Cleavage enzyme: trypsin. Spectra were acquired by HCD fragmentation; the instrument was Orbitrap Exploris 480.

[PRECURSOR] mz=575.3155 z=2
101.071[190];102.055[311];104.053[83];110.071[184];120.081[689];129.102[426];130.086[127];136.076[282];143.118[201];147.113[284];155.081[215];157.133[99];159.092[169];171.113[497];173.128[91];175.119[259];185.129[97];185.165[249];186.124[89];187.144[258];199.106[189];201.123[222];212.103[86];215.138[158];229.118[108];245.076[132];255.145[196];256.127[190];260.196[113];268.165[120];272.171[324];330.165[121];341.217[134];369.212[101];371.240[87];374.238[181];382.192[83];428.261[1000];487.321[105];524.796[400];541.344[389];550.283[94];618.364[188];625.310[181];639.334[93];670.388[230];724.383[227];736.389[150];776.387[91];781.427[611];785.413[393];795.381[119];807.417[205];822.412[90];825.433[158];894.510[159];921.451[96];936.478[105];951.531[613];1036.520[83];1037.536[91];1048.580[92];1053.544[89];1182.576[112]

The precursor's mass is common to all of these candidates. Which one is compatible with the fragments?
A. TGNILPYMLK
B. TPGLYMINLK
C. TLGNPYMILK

Answer: B, TPGLYMINLK. The counts of b and y ions that match are 4 for A, 14 for B and 5 for C.

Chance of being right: 0.90
Explained peaks: 147.113 (y1) | 260.196 (y2) | 374.238 (y3) | 487.321 (y4) | 618.364 (y5) | 781.427 (y6) | 894.510 (y7) | 951.531 (y8) | 1048.580 (y9) | 524.796 (y9^2) | 199.106 (b2) | 256.127 (b3) | 369.212 (b4) | 776.387 (b7) | 129.102 (y1-H2O) | 130.086 (y1-NH3) | 171.113 (a2) | 341.217 (a4) | 268.165 (int. PGL) | 104.053 (immonium M) | 136.076 (immonium Y)